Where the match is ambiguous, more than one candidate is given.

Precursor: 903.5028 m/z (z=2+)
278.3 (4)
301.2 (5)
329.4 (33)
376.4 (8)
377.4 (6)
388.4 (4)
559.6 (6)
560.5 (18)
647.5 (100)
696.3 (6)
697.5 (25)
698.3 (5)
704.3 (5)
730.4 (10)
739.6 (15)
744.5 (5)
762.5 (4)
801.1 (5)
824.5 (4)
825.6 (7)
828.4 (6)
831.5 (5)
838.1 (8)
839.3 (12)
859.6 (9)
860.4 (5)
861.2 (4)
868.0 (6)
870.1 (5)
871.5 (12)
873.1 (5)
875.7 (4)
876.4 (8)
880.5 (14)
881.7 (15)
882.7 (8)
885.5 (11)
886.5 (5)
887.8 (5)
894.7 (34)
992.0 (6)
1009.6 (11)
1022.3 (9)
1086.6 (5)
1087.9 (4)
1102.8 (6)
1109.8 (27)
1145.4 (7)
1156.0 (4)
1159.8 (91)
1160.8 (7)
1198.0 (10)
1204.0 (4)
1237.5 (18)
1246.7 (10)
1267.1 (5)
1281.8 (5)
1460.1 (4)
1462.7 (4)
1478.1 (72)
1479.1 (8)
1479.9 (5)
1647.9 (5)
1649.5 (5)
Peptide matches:
1. (+229.16)-VPVGDSFLDSPSK(+229.16), 99%
PTMs: a TMT 6/10/11-plex tag on the N-terminus and a TMT 6/10/11-plex tag on K13; Explained intensity: 61%; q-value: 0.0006; Species: Mus musculus
Fragment ions:
m/z 301.2: a1
m/z 329.4: b1
m/z 376.4: y1
m/z 560.5: y3
m/z 647.5: y4
m/z 697.5: b5
m/z 698.3: b5 isotope
m/z 730.4: y12-H2O++
m/z 739.6: y12++
m/z 744.5: y5-H2O
m/z 762.5: y5
m/z 894.7: prec-H2O++
m/z 1109.8: y8
m/z 1159.8: b9
m/z 1160.8: b9 isotope
m/z 1246.7: b10
m/z 1281.8: y10
m/z 1478.1: y12
m/z 1479.1: y12 isotope

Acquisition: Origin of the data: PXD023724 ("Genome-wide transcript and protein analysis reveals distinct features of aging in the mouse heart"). The sample was taken from Mus musculus. Experimental condition: strain: Diversity Outbred; material: heart; mixed in run: 10 mice of ages 6, 12 and 18 months, both sexes. Enzymatic digestion was performed using trypsin. Spectra were recorded on Orbitrap Fusion using CID fragmentation. Expect fragment mass errors of up to 0.5 m/z.